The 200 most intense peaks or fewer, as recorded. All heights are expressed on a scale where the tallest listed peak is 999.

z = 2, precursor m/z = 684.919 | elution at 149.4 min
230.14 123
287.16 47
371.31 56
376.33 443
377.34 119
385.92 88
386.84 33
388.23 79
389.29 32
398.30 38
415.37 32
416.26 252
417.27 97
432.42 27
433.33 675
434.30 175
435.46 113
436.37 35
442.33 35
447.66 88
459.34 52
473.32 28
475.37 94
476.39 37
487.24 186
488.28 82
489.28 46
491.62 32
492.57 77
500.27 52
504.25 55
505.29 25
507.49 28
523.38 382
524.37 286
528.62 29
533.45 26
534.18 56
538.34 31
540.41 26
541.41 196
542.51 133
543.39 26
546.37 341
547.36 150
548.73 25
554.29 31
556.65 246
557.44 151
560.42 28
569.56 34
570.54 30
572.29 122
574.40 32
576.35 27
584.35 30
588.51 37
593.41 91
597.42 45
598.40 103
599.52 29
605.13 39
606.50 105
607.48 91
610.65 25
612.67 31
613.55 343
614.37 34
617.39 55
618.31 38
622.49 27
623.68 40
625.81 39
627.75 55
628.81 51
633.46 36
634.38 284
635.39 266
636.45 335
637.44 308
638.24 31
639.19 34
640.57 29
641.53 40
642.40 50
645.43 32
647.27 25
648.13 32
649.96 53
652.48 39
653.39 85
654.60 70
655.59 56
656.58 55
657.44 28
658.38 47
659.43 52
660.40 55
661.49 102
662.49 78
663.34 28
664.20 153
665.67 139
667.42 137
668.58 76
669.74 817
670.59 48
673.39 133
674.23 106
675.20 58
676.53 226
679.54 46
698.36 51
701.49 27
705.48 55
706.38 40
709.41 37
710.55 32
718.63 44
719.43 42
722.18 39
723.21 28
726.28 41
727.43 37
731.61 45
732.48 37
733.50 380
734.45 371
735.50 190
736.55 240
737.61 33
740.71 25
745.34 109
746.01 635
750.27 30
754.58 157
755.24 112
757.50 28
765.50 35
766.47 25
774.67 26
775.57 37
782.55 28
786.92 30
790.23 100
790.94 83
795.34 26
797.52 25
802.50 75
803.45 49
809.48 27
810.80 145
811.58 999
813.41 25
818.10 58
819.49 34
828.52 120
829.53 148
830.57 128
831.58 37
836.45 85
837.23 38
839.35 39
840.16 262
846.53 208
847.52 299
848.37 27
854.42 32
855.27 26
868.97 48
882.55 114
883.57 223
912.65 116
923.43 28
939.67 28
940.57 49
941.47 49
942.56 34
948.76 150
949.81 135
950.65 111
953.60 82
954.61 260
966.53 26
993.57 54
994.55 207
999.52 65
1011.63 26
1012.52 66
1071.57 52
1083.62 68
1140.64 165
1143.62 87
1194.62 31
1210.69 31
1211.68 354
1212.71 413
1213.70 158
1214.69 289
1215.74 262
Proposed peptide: [TMT6plex]-GQ[Deamidated]AFVIFK[TMT6plex] [95%]
Theoretical neutral mass: 1367.8219 Da | Cleavages seen: 7 of 7
Peak labels:
| m/z | ion |
|---|---|
| 287.16 | b1 |
| 376.33 | y1 |
| 377.34 | y1 M+1 |
| 388.23 | a2 |
| 398.30 | b2-H2O |
| 416.26 | b2 |
| 417.27 | b2 M+1 |
| 459.34 | a3 |
| 487.24 | b3 |
| 488.28 | b3 M+1 |
| 523.38 | y2 |
| 617.39 | b4-NH3 |
| 634.38 | b4 |
| 636.45 | y3 |
| 733.50 | b5 |
| 735.50 | y4 |
| 828.52 | b6-H2O |
| 829.53 | b6-NH3 |
| 846.53 | b6 |
| 882.55 | y5 |
| 953.60 | y6 |
| 993.57 | b7 |

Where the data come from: The biological source of the sample is Homo sapiens. Experimental condition: run type: fraction series; strain: Jurkat; material: cells; health: T-cell acute lymphoblastic leukemia cell line; time: 4 hours; tmt channels: vehicle (DMSO) x3, ALV1 1 µM, ALV2 1 µM; fraction: 2. Proteins were subjected to digestion with trypsin. Fragmentation was carried out by CID, with Orbitrap Fusion Lumos as the instrument. The fragment scans are low resolution (about ±0.5 m/z).